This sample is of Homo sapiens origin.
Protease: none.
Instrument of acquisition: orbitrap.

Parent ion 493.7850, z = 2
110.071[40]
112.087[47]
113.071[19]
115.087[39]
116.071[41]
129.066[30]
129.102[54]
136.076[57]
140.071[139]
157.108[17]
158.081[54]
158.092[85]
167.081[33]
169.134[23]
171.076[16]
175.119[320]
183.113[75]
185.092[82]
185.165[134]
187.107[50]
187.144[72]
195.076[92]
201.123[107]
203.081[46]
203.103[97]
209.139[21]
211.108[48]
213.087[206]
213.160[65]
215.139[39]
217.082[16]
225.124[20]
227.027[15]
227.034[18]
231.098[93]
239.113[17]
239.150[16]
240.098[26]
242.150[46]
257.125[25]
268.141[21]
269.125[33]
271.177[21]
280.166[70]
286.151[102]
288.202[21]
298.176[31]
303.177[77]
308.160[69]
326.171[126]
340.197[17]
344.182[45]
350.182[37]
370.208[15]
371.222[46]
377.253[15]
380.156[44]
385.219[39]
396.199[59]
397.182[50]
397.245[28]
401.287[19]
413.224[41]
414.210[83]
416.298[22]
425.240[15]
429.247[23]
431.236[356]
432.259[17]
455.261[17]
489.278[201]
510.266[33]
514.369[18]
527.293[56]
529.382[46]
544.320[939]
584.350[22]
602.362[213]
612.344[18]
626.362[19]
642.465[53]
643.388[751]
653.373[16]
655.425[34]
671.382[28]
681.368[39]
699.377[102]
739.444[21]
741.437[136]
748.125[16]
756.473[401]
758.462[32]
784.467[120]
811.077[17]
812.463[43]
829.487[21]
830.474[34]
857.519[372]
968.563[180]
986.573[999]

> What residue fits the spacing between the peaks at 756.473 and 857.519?
Peak-to-peak difference 101.046; matches threonine (T), residue mass 101.048.

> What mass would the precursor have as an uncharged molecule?
985.555 Da; that is (m/z − 1.00728) times 2.

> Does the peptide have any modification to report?
No reportable modification.

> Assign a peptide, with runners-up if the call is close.
ETLVIQQR
How sure: very high

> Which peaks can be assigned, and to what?
175.119 y1+, 303.177 y2+, 431.236 y3+, 544.320 y4+, 643.388 y5+, 756.473 y6+, 857.519 y7+, 231.098 b2+, 344.182 b3+, 157.108 y1-H2O+, 158.092 y1-NH3+, 286.151 y2-NH3+, 413.224 y3-H2O+, 414.210 y3-NH3+, 527.293 y4-NH3+, 626.362 y5-NH3+, 739.444 y6-NH3+, 213.087 b2-H2O+, 326.171 b3-H2O+, 425.240 b4-H2O+, 203.103 a2+, 185.165 internal LV-CO, 187.144 internal TL-CO, 213.160 internal LV, 215.139 internal TL, 242.150 internal IQ, 257.125 internal QQ, 370.208 internal IQQ, 112.087 Imm-R-NH3

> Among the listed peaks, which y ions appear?
y1, y2, y3, y4, y5, y6 and y7.

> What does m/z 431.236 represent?
Ion: y3+. m/z: 431.236. Corresponds to the last 3 residues (QQR), charge 1+.

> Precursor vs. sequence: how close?
Theory gives m/z 493.7851; the error is then -0.2 ppm.